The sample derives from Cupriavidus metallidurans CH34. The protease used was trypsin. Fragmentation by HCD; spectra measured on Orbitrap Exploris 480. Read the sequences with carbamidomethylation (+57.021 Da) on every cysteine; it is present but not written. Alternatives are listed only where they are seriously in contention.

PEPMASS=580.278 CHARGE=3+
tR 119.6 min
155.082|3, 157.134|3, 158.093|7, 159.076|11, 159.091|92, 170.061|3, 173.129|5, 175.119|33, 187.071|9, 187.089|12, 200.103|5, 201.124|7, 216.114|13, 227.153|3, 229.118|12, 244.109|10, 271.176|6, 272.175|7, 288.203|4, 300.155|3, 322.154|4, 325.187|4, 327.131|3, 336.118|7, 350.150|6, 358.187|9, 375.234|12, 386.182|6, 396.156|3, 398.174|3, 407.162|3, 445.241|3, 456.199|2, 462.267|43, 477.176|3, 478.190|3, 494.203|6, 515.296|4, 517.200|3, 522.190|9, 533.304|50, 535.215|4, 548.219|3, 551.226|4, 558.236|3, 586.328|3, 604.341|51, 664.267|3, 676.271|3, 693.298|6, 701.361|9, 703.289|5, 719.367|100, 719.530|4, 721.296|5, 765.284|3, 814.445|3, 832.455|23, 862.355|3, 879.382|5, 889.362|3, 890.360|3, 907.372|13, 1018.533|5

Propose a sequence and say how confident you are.
* AAGWN[+0.9840]GYWIDAASSLR: high, 95%

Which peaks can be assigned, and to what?
175.119 y1 +R
288.203 y2 +L
375.234 y3 +S
462.267 y4 +S
533.304 y5 +A
604.341 y6 +A
719.367 y7 +D
832.455 y8 +I
1018.533 y9 +W
200.103 b3 +AAG
386.182 b4 +W
558.236 b6 +N[+0.9840]G
721.296 b7 +Y
907.372 b8 +W
158.093 y1-17
271.176 y2-17
445.241 y4-17
515.296 y5-18
586.328 y6-18
701.361 y7-18
814.445 y8-18
703.289 b7-18
889.362 b8-18
358.187 a4
693.298 a7
879.382 a8
159.076 internal AS
173.129 internal SL-28
187.071 internal DA
201.124 internal SL
216.114 internal GW-28
229.118 internal ID
244.109 internal GW
300.155 internal IDA
322.154 internal YW-28
336.118 internal N[+0.9840]GY
350.150 internal YW
159.091 immonium W
890.360 b8-18 isotope

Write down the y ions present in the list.
y1, y2, y3, y4, y5, y6, y7, y8 and y9.

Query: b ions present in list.
b3, b4, b6, b7 and b8.

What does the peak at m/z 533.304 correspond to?
At m/z 533.304: y5, corresponding to the last 5 residues (ASSLR), charge 1+.